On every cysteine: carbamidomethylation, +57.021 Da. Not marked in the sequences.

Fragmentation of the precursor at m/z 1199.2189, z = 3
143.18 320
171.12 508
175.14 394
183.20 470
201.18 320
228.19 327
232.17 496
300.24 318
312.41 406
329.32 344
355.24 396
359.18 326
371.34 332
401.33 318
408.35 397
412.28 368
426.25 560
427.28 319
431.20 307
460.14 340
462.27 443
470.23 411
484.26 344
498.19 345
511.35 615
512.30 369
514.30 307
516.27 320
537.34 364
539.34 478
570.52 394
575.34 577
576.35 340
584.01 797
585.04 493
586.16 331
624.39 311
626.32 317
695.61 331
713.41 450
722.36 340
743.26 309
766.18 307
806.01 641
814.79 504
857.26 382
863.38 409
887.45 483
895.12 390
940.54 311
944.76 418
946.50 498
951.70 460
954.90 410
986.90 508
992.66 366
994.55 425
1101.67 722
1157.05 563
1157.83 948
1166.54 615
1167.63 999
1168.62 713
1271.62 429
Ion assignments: no ion series assigned
Ranking: no reliable match
Observed mass: 3594.635 Da

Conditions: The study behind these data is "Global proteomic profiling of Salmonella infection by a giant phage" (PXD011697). Sample details: organism: Salmonella enterica serovar Typhimurium; material: cells; medium: M9CA medium with glucose. Proteolysis was carried out with trypsin. What were the spectra measured on? Orbitrap Fusion Lumos. Expect fragment mass errors of up to 0.5 m/z.